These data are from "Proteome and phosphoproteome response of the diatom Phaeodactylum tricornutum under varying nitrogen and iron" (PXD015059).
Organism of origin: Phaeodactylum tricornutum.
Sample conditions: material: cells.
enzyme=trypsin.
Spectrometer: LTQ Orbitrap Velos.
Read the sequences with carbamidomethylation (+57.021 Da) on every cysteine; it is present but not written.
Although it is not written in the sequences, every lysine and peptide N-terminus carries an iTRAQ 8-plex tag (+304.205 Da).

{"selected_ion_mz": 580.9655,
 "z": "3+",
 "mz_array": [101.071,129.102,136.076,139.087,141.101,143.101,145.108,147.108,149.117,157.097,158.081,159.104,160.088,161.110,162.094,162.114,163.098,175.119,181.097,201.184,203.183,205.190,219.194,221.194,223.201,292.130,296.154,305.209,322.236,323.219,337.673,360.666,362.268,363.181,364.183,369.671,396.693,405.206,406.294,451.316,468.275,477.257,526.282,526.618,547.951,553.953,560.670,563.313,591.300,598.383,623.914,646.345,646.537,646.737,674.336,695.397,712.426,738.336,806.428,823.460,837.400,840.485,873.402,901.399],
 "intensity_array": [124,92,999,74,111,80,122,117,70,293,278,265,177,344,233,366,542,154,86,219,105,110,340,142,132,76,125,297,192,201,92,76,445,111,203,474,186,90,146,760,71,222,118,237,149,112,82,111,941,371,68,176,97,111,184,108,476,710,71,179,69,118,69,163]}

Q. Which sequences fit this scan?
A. GDNM[Oxidation]YQNFK
Certainty: 0.99

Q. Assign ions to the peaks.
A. {"imm. Q": 101.07, "imm. Y": 136.08, "cleaved tag": 305.21, "y1": 451.32, "b2": 477.26, "b3": 591.30, "y2": 598.38, "b4-CH4SO": 674.34, "y3-NH3": 695.40, "y3": 712.43, "b4": 738.34, "y4-NH3": 823.46, "b5-CH4SO": 837.40, "y4": 840.49, "a5": 873.40, "b5": 901.40}

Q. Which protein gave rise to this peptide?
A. PsbP C-terminal domain-containing protein (PTTT1_LOCUS44859, A0A8J9T4G4), residues 211 to 219.